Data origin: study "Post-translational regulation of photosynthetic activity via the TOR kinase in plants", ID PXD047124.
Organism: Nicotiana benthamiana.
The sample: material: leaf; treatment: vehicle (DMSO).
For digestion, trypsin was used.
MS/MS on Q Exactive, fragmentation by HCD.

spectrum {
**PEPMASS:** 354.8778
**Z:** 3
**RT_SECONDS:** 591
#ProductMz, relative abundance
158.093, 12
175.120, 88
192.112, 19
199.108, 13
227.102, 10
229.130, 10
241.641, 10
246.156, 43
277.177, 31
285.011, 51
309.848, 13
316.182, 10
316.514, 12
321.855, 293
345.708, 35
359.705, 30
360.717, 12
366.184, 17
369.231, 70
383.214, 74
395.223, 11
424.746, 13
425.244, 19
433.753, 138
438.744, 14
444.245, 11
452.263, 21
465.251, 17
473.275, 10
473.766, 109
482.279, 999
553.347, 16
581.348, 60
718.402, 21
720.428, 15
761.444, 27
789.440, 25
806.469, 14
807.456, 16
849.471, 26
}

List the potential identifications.
VPERVVHAR
Probability correct: 99%

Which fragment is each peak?
y1-NH3 (158.093); y1 (175.120); y3++ (192.112); int. PE-CO (199.108); int. PE (227.102); y2-NH3 (229.130); b4++ (241.641); y2 (246.156); y8+++ (321.855); y6-NH3++ (360.717); y6++ (369.231); y3 (383.214); y7-H2O++ (424.746); y7-NH3++ (425.244); y7++ (433.753); b4-NH3 (465.251); y8-H2O++ (473.275); y8-NH3++ (473.766); a5 (553.347); b5 (581.348); int. PERVVH (718.402); y6-NH3 (720.428); y7-NH3 (849.471)